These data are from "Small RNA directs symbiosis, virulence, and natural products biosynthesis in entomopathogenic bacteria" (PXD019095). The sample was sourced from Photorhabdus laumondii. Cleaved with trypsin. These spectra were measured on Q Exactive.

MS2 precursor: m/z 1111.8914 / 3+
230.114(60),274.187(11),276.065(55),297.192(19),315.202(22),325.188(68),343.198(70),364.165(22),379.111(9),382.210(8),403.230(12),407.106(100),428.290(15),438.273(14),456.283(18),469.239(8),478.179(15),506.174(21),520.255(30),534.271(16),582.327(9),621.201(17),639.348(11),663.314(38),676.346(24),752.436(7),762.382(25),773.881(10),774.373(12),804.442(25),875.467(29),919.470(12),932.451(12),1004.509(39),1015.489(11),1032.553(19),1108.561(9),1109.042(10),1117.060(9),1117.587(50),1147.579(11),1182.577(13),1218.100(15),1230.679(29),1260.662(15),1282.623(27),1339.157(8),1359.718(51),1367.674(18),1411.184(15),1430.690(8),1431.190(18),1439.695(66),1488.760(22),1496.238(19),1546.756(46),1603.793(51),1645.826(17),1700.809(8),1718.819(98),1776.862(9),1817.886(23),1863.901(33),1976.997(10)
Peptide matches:
1. GATLIGSGIEAMQQISMVGNDLDLDKGVGVC(+57.02)GK (99%)
Modifications: carbamidomethylation on C31
Chemical formula: C139H237N39O49S3
Share of listed intensity explained: 51%
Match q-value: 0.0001
Protein: Metalloprotease TldD (tldD, A0A6L9JU71)
Ion assignments: 230.114 b3; 315.202 a4; 325.188 b4-H2O; 343.198 b4; 364.165 y3; 428.290 a5; 438.273 b5-H2O; 456.283 b5; 520.255 y5; 582.327 b7-H2O; 639.348 b8-H2O; 676.346 y7; 752.436 b9-H2O; 773.881 y15^2; 774.373 y15^2 M+1; 804.442 y8; 919.470 y9; 932.451 y18^2; 1032.553 y10; 1117.060 y21^2; 1147.579 y11; 1182.577 y22^2; 1218.100 y23^2; 1260.662 y12; 1282.623 y24^2; 1339.157 y25^2; 1367.674 y26^2; 1411.184 y27^2; 1430.690 y28-H2O^2; 1431.190 y28-NH3^2; 1439.695 y28^2; 1496.238 y29^2; 1546.756 y15; 1645.826 y16; 1776.862 y17; 1863.901 y18; 1976.997 y19